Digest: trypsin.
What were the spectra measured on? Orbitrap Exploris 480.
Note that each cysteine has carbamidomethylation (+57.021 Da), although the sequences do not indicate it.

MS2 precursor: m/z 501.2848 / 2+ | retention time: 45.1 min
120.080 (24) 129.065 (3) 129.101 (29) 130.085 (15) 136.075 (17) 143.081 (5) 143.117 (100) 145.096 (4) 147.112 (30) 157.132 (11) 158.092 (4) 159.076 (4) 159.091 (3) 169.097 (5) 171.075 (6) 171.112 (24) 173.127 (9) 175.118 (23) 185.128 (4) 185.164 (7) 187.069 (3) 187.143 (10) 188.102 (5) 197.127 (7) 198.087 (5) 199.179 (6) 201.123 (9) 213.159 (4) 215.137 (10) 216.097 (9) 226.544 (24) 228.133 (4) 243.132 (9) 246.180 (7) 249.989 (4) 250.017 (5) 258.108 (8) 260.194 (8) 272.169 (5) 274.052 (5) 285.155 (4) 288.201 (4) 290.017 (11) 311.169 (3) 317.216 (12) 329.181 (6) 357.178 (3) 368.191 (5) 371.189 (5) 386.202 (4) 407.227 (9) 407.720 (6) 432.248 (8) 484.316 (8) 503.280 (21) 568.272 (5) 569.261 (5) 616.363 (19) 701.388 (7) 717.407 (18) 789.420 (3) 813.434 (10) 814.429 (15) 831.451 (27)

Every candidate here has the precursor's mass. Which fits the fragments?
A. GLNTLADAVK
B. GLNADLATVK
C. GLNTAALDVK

The peptide is GLNTLADAVK (A). Ion matches (b and y): 10 for A, 6 for B and 8 for C.

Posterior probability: 0.99
Assigned peaks:
147.112  y1+
246.180  y2+
317.216  y3+
503.280  y5+
616.363  y6+
717.407  y7+
831.451  y8+
171.112  b2+
285.155  b3+
386.202  b4+
129.101  y1-H2O+
130.085  y1-NH3+
813.434  y8-H2O+
814.429  y8-NH3+
407.227  y8-H2O++
407.720  y8-NH3++
368.191  b4-H2O+
143.117  a2+
157.132  internal LA-CO
159.076  internal AD-CO
185.128  internal LA
187.069  internal AD
187.143  internal TL-CO
188.102  internal NT-CO
197.127  internal TL-H2O
198.087  internal NT-H2O
215.137  internal TL
216.097  internal NT
228.133  internal LN
258.108  internal ADA
311.169  internal LNT-H2O
329.181  internal LNT
357.178  internal ADAV
371.189  internal LADA